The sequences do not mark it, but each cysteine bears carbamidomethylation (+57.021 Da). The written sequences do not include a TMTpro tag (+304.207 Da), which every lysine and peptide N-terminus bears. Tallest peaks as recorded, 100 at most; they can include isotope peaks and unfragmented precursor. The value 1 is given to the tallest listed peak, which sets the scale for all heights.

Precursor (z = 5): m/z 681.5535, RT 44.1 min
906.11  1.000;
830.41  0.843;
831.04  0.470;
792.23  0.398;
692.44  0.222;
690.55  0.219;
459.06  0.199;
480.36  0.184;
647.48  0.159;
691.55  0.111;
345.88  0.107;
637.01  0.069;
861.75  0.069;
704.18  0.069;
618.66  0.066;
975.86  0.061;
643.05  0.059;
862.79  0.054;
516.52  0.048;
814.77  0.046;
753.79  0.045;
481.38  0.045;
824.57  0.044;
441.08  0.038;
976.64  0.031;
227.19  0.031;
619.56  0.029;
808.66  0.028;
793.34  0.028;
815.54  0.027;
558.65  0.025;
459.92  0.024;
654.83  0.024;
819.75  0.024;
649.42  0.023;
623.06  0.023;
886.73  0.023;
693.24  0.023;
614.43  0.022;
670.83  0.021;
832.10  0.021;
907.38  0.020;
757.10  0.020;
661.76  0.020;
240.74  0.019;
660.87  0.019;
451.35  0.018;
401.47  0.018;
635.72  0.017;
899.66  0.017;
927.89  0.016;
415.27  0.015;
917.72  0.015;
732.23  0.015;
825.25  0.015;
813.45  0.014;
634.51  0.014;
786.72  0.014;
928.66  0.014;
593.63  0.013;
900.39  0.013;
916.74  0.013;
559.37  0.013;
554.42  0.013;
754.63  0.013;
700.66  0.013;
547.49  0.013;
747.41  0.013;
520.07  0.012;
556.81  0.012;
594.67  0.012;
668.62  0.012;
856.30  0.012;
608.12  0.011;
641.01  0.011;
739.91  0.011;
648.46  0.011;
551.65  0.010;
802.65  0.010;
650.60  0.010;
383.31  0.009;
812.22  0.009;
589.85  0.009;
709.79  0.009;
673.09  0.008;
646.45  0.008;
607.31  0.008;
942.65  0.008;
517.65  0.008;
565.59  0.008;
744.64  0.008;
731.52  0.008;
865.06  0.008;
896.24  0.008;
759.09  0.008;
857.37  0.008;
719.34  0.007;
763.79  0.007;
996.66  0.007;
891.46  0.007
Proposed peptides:
  QLSIDTRPFRPASEGNPSDDPEPLPAHR | 98%
PTMs: only the fixed ones; Molecular formula: C141[13C]7H232N42[15N]2O48; Precursor mass error: +2.1 ppm; Share of listed intensity explained: 43%; Cleavages seen: 7 of 27; Protein match: E3 ubiquitin-protein ligase UBR5 (UBR5, O95071)
Peak identities:
y6++: 345.88
y8++: 459.06
y4: 480.36
y4 isotope: 481.38
y9++: 516.52
y6: 690.55
y6 isotope: 691.55
b16+++: 692.44
b19+++: 792.23
y7: 819.75
b20+++: 830.41
b5: 861.75

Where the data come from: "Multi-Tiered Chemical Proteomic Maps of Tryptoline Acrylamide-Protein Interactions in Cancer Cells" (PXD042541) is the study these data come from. Sample: Homo sapiens. Sample conditions: strain: Ramos; material: cells. The proteins underwent trypsin digestion. Fragmentation used: CID. The fragment scans are low resolution (about ±0.5 m/z).